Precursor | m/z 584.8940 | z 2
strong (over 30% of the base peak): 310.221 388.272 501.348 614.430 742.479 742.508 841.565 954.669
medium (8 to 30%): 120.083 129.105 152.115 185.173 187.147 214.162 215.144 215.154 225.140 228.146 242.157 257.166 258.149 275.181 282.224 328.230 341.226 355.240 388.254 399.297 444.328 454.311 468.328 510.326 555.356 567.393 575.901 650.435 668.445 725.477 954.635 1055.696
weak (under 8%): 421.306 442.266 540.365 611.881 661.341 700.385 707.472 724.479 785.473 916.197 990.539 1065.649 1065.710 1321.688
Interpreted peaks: 388.254 -> y3, 501.348 -> y4, 614.430 -> y5, 742.479 -> y6, 841.565 -> y7, 954.635 -> y8, 1055.696 -> y9, 215.144 -> b2, 328.230 -> b3, 555.356 -> b5, 668.445 -> b6, 129.105 -> y1-18, 257.166 -> y2-18, 258.149 -> y2-17, 725.477 -> y6-17, 310.221 -> b3-18, 650.435 -> b6-18, 187.147 -> a2, 355.240 -> int. QIL, 454.311 -> int. LVQI
Proposed sequence: LTLVQILLQK, probability 0.99
Elemental formula: C55H101N13O14
Theoretical neutral mass: 1167.7591 Da
Error: +12.3 ppm
Matched intensity: 58%
Bond coverage: 7 of 9
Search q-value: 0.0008
Measured neutral mass: 1167.773 Da

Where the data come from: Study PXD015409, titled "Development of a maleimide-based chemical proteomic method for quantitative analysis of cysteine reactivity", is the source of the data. Taxonomy: Chlamydomonas reinhardtii. The sample: strain: CC-2895 6145c mt-; genotype: wild type; material: cells; medium: Tris-acetate-phosphate (TAP); time: mid-log phase; treatment: N-propargylmaleimide labelling. enzyme=trypsin. Mass spectrometer: TripleTOF 5600.